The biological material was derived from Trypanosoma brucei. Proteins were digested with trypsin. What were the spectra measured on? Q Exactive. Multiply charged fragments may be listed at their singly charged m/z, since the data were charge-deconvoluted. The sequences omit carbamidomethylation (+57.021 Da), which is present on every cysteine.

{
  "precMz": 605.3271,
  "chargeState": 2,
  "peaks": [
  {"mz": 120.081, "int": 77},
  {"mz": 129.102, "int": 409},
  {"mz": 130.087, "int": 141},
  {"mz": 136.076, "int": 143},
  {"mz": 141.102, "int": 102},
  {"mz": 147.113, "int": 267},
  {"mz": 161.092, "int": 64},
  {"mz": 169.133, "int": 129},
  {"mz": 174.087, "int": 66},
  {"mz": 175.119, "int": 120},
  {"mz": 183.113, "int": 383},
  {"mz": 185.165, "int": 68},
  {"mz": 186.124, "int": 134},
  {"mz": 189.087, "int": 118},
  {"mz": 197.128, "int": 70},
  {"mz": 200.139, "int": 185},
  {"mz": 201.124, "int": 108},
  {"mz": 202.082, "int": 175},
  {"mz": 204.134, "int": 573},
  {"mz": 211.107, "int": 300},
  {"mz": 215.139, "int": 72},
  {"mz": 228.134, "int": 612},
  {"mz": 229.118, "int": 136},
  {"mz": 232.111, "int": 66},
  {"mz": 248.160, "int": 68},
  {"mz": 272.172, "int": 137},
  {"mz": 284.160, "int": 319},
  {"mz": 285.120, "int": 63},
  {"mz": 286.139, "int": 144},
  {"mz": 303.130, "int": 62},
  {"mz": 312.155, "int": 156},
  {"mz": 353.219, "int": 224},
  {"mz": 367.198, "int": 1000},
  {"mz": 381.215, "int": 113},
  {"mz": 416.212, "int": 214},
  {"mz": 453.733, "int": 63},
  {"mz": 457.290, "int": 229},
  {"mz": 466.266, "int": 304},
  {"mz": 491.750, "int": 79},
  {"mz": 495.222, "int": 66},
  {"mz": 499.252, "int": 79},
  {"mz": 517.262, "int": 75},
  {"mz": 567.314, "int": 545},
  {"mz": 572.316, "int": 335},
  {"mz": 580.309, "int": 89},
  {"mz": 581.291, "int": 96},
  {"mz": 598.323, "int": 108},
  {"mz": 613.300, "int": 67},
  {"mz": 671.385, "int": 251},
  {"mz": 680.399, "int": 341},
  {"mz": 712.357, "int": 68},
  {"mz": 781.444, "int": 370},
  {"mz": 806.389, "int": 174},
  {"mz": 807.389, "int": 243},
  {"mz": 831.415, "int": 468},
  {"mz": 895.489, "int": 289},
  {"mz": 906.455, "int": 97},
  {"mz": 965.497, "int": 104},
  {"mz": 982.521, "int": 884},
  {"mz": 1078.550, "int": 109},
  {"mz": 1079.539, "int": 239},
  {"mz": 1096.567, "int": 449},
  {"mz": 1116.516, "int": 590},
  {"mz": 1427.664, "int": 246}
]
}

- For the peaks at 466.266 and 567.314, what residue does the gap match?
  A gap of 101.048 fits threonine (T), residue mass 101.048.

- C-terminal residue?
  That is lysine (K).

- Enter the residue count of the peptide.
  Peptide length = 11 residues.

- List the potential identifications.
  INSNTLTVYGK
Assignment confidence: 0.99
Other candidates: none

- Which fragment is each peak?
  129.10  y_1-18
130.09  y_1-17
136.08  imm. Y
147.11  y_1
174.09  internal NS-28
183.11  internal TV-18
186.12  y_2-18
197.13  internal TL-18
200.14  a_2
201.12  internal TV
202.08  internal NS
204.13  y_2
211.11  b_2-17
215.14  internal TL
228.13  b_2
284.16  y_5^2
285.12  internal SNT-18
303.13  internal SNT
367.20  y_3
416.21  internal SNTL
466.27  y_4
567.31  y_5
680.40  y_6
781.44  y_7
895.49  y_8
965.50  y_9-17
982.52  y_9
1078.55  y_10-18
1079.54  y_10-17
1096.57  y_10

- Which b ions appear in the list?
  b2.